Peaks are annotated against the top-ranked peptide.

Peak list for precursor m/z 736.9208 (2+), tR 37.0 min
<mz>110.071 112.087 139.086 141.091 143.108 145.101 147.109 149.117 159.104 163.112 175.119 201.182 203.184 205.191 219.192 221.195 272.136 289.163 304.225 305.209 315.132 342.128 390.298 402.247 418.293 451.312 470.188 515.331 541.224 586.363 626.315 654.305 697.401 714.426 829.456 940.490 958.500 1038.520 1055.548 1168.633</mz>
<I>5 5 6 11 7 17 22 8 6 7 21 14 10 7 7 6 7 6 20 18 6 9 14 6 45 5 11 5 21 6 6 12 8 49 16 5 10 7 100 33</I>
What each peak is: y1 +R at 175.12, y2 +N at 289.16, y3 +I at 402.25, y4 +I at 515.33, y5 +A at 586.36, y6 +Q at 714.43, y7 +D at 829.46, y9 +PE at 1055.55, b1 +[iTRAQ8plex]-L at 418.29, b6 at 958.50, y2-NH3 at 272.14, y6-NH3 at 697.40, y9-NH3 at 1038.52, b6-H2O at 940.49, a1 at 390.30, internal DQA at 315.13, internal PED at 342.13, internal PEDQ at 470.19, internal PEDQA at 541.22, internal PEDQAI at 654.31, Imm-R-NH3 at 112.09
Peptide: [iTRAQ8plex]-LPEDQAIINR
Confidence in the match: near certain
Other contenders: none in contention
Theoretical neutral mass: 1471.8301 Da
Precursor error: -2.1 ppm
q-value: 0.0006
Measured neutral mass: 1471.827 Da

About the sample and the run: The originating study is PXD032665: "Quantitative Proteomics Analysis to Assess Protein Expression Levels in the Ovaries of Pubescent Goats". The sample is from Capra hircus. Experimental condition: strain: Anhui white goat; material: ovary; itraq mix: prepubertal and pubertal ovaries. Protease for the digest: trypsin. The data come from Q Exactive HF.